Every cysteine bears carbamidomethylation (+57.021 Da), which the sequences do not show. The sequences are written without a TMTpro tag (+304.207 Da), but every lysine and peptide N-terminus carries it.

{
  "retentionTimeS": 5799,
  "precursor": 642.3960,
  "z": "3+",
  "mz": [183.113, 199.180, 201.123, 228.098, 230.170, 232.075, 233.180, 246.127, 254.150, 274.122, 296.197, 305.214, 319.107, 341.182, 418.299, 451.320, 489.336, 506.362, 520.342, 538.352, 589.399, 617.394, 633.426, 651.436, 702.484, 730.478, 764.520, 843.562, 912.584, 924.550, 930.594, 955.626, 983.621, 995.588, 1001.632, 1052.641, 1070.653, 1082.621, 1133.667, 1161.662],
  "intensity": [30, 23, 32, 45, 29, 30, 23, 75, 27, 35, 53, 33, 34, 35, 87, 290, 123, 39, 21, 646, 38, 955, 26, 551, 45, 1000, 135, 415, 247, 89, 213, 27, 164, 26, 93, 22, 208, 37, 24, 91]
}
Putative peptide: LAQILSACILSK
ID confidence: confident, 99%
Elemental formula: C74[13C]14H155N17[15N]4O23S | Theoretical neutral mass: 1924.1677 Da | Matched intensity: 91% | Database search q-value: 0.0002 | Source protein: Protein-serine O-palmitoleoyltransferase porcupine (Porcn, A0A8I5Y6B0) | Position in protein: 368-379 | Organism: Rattus norvegicus | Precursor neutral mass: 1924.166 Da
Fragment assignments:
451.320 → y1
538.352 → y2
651.436 → y3
764.520 → y4
924.550 → y5
995.588 → y6
1082.621 → y7
418.299 → b1
489.336 → b2
617.394 → b3
730.478 → b4
843.562 → b5
930.594 → b6
1001.632 → b7
1161.662 → b8
520.342 → y2-H2O
633.426 → y3-H2O
912.584 → b6-H2O
983.621 → b7-H2O
589.399 → a3
702.484 → a4
1133.667 → a8
183.113 → int LS-H2O
201.123 → int LS
232.075 → int AC
246.127 → int CI-CO
274.122 → int CI
319.107 → int SAC
305.214 → intact tag

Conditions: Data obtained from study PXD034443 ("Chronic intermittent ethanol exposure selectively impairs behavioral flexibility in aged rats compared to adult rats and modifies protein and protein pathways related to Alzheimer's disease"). The specimen is from Rattus norvegicus. Protease for the digest: trypsin. These spectra were measured on Q Exactive HF.